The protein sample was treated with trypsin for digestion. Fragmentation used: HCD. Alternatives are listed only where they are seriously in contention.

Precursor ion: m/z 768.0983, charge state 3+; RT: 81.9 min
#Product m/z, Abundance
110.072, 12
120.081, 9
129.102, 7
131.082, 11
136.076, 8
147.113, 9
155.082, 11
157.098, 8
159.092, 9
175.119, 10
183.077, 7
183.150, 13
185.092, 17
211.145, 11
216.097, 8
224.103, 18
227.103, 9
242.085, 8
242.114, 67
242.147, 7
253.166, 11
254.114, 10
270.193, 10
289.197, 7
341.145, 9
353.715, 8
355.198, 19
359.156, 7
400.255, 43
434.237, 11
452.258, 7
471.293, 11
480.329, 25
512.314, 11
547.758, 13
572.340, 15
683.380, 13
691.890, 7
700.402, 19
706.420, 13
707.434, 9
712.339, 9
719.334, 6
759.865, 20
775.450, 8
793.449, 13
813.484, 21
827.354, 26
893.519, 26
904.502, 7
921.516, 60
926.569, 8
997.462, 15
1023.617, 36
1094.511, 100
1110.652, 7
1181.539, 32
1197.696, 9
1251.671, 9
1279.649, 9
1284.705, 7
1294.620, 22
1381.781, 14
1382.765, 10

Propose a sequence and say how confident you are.
LRPLPESQPSSSPLLQTAPGVK (99%)

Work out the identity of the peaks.
m/z 129.102: y1-18
m/z 147.113: y1
m/z 155.082: internal PG
m/z 157.098: internal GV
m/z 175.119: b3-18^2+
m/z 183.150: internal PL-28
m/z 185.092: internal PS
m/z 211.145: internal PL
m/z 216.097: internal SQ
m/z 227.103: internal PE
m/z 253.166: b2-17
m/z 270.193: b2
m/z 289.197: b5^2+
m/z 353.715: b6^2+
m/z 359.156: internal PSSS
m/z 400.255: y4
m/z 452.258: b8-18^2+
m/z 471.293: y5
m/z 480.329: b4
m/z 512.314: y10^2+
m/z 572.340: y6
m/z 683.380: y7-17
m/z 700.402: y7
m/z 706.420: b6
m/z 775.450: b7-18
m/z 793.449: b7
m/z 813.484: y8
m/z 893.519: a8
m/z 904.502: b8-17
m/z 921.516: b8
m/z 926.569: y9
m/z 1023.617: y10
m/z 1110.652: y11
m/z 1197.696: y12
m/z 1251.671: a12
m/z 1279.649: b12
m/z 1284.705: y13
m/z 1381.781: y14

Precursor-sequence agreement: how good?
A theoretical m/z of 768.0970 puts the error at +1.7 ppm.

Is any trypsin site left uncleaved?
No.

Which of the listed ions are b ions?
b2, b4, b5, b6, b7, b8 and b12.